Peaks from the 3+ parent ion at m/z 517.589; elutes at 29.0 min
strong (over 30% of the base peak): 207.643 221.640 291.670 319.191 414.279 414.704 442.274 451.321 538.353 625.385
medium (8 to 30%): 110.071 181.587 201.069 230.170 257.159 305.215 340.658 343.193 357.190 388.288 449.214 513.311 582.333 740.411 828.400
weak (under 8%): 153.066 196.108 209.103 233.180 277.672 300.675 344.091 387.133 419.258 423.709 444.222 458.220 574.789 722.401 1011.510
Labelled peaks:
mz,ion
291.670,b3-H3PO4++
442.274,b1
414.704,b5-H3PO4++
451.321,y1
221.640,b1++
538.353,y2
625.385,y3
414.279,a1
740.411,y4
305.215,whole tag
582.333,b3-H3PO4
110.071,imm H
513.311,b2
257.159,b2++
340.658,b3++
828.400,b5-H3PO4
357.190,b4-H3PO4++
458.220,b6-H3PO4++
722.401,y4-H2O
1011.510,y7-H3PO4
Candidates:
1. [TMTpro]-HAS[Phospho]MDSSK[TMTpro] (0.99)
Mods: a TMTpro tag on the N-terminus, phosphorylation on S3 and a TMTpro tag on K8
Chemical formula: C49[13C]14H106N13[15N]4O23PS
Calculated mass: 1549.7457 Da
Matched intensity: 70%
Cleavages seen: 7 of 7
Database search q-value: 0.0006
From protein: MATH and LRR domain-containing protein PFE0570w (PFE0570w, Q8I3Z1)
Measured neutral mass: 1549.745 Da

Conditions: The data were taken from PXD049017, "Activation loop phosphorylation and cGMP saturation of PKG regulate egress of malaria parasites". Sample organism: Plasmodium falciparum 3D7. The sample: strain: 3D7; material: schizonts; treatment: compound 2 for 2 h then washout for 15 min; extract: phosphopeptides (SMOAC TiO2 and Fe-NTA), high pH reversed-phase fraction; tmt mix: PKG-GFP control, pkg T695A and pkg T695E lines (rapamycin treated), 3 biological x 2 technical replicates; fraction: 4. The digesting enzyme was trypsin. Fragmentation was carried out by HCD, with Orbitrap Eclipse as the instrument.